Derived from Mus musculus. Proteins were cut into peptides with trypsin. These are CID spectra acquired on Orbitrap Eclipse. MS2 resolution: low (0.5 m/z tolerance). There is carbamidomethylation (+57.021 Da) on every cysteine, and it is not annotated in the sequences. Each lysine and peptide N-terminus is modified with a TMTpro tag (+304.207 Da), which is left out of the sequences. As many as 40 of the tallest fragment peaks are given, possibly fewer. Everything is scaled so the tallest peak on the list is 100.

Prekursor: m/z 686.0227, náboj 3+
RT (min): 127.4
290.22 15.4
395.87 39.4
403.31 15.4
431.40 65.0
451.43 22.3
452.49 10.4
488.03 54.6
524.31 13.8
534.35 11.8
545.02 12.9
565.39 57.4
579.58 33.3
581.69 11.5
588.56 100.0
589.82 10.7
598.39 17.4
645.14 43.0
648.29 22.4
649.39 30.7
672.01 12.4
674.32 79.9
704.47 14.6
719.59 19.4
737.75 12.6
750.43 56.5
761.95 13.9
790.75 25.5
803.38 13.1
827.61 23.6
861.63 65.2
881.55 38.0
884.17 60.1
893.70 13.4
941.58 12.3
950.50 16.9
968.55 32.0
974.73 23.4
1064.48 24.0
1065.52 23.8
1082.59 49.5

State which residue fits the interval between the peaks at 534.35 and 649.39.
A gap of 115.04 fits aspartate (D), residue mass 115.03.

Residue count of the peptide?
Residue count: 16.

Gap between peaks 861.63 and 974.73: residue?
A residue mass of 113.08, that of leucine or isoleucine (L/I), matches the observed gap of 113.10.

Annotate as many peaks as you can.
290.22 y2; 403.31 y3; 534.35 y4; 649.39 y5; 750.43 y6; 881.55 y7; 968.55 y8; 1082.59 y9; 598.39 y10(2+); 803.38 y15(2+); 565.39 b2; 719.59 b4; 861.63 b6; 974.73 b7; 488.03 b7(2+); 545.02 b8(2+); 588.56 b9(2+); 704.47 b11(2+); 761.95 b12(2+); 827.61 b13(2+); 884.17 b14(2+); 941.58 b15(2+); 950.50 y8-H2O; 579.58 b9-H2O(2+); 645.14 b10-H2O(2+)

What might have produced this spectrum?
FIPGAALNSMTDMLDR (99%)

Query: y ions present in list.
y2, y3, y4, y5, y6, y7, y8, y9, y10 and y15.